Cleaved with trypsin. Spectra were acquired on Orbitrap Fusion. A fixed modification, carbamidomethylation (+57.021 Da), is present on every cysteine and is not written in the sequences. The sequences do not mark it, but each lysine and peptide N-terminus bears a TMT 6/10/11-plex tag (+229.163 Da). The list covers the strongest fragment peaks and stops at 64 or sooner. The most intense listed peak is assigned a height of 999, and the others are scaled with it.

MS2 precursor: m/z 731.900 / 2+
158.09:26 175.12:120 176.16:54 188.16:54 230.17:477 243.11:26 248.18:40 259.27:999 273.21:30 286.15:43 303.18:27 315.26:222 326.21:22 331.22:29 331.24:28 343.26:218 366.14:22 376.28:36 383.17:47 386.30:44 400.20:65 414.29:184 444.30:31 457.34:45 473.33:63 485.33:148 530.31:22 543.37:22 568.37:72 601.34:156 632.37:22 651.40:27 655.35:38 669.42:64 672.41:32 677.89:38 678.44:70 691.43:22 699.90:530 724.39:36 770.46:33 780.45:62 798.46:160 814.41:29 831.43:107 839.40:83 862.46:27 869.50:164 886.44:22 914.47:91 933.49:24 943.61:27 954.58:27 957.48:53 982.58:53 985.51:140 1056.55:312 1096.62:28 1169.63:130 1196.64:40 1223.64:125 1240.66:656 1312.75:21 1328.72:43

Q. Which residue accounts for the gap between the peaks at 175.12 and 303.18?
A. Peak-to-peak difference 128.06; matches glutamine (Q), residue mass 128.06.

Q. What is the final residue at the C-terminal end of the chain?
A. R, arginine.

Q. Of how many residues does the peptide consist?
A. 11 residues.

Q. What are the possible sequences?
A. {"LAAM[Oxidation]TEALNQR": 0.99}

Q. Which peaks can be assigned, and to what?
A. y1 = 175.12 | y2 = 303.18 | y4 = 530.31 | y5 = 601.34 | y7 = 831.43 | b1 = 343.26 | b2 = 414.29 | b3 = 485.33 | b4 = 632.37 | b6 = 862.46 | b7 = 933.49 | y1-NH3 = 158.09 | y2-NH3 = 286.15 | y3-NH3 = 400.20 | y7-NH3 = 814.41 | y8-CH4SO = 914.47 | y9-CH4SO = 985.51 | y10-CH4SO = 1056.55 | b4-CH4SO = 568.37 | b5-CH4SO = 669.42 | b6-CH4SO = 798.46 | b7-CH4SO = 869.50 | b8-CH4SO = 982.58 | b9-CH4SO = 1096.62 | a1 = 315.26 | a2 = 386.30 | a3 = 457.34 | p-CH4SO++ = 699.90 | whole tag = 230.17

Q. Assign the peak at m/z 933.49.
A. mz=933.49; ion=b7; description=the first 7 residues (LAAMTEA), charge 1+

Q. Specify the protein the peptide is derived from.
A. 1-acyl-sn-glycerol-3-phosphate acyltransferase (plsC, O07584), residues 178 to 188.

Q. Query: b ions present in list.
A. b1, b2, b3, b4, b6 and b7.